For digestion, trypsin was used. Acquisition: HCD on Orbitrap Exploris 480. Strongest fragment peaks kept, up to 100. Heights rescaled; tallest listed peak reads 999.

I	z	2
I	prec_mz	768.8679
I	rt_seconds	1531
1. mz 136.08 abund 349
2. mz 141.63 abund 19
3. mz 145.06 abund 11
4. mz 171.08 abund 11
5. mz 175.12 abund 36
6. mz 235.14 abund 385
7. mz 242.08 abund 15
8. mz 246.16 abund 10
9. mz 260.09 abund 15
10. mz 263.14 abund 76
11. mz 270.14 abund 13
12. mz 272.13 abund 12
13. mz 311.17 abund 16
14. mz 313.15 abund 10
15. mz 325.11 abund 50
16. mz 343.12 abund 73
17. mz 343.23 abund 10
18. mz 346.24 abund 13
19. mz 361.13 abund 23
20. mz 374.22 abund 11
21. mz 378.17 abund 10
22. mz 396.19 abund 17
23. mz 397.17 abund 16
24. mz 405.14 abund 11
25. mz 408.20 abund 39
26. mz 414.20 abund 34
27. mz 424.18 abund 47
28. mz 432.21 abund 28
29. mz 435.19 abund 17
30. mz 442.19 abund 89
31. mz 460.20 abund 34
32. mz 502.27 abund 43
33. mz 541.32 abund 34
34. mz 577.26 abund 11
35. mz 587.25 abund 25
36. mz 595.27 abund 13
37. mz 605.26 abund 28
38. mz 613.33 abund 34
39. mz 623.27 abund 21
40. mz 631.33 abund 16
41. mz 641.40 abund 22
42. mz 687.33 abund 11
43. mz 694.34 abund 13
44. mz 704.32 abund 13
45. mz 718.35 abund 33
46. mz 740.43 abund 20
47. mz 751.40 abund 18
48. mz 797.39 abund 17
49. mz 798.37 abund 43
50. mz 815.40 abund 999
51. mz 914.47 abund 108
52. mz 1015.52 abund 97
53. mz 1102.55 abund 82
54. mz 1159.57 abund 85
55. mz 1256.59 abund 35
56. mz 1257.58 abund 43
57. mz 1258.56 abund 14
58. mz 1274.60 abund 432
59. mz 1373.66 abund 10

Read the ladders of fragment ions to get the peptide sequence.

A precursor at m/z 768.8679 with charge 2+ means a neutral mass of 1535.721 Da.

The y ions, taken from the C-terminus, build up from water plus a proton (19.018):
y1 175.12: +156.10 = R
y2 246.16: +71.04 = A
y3 374.22: +128.06 = Q
y4 502.27: +128.05 = Q
y6 718.35: +216.08 = a mass that would fit D + T, or E + S
y7 815.40: +97.05 = P
y8 914.47: +99.07 = V
y9 1015.52: +101.05 = T
y10 1102.55: +87.03 = S
y11 1159.57: +57.02 = G
y12 1274.60: +115.03 = a gap consistent with D
y13 1373.66: +99.06 = V
Whole peptide (MH+) minus the last y ion: 163.07 = Y

b-ion ladder, read starting at the N-terminus, from a single proton (1.007):
b2 263.14: +262.13 = a mass that would fit V + Y
b3 378.17: +115.03 = a gap consistent with D
b4 435.19: +57.02 = G
b6 623.27: +188.08 = a mass that would fit G + M, or S + T

So far the sequence reads YV{115.03}GSTVP{216.08}QQAR, with masses in place of the unread parts.

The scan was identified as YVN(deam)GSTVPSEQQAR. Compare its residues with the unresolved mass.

115.03: N(deam), 115.027 by calculation
216.08: SE, 216.075 by calculation
The peptide's calculated mass is 1535.722 Da.

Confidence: 99%
Peak annotations: immonium Y at 136.08 | internal GS at 145.06 | y1 at 175.12 | a2 at 235.14 | internal N(deam)GS-H2O at 242.08 | y2 at 246.16 | internal N(deam)GS at 260.09 | b2 at 263.14 | internal VN(deam)G at 272.13 | internal N(deam)GST at 361.13 | y3 at 374.22 | b3 at 378.17 | y7(2+) at 408.20 | b4 at 435.19 | internal PSEQ at 442.19 | y4 at 502.27 | a6 at 595.27 | b6-H2O at 605.26 | b6 at 623.27 | y13(2+) at 687.33 | b7-H2O at 704.32 | y6 at 718.35 | y7-H2O at 797.39 | y7-NH3 at 798.37 | y7 at 815.40 | y8 at 914.47 | y9 at 1015.52 | y10 at 1102.55 | y11 at 1159.57 | y12-H2O at 1256.59 | y12-NH3 at 1257.58 | y12 at 1274.60 | y13 at 1373.66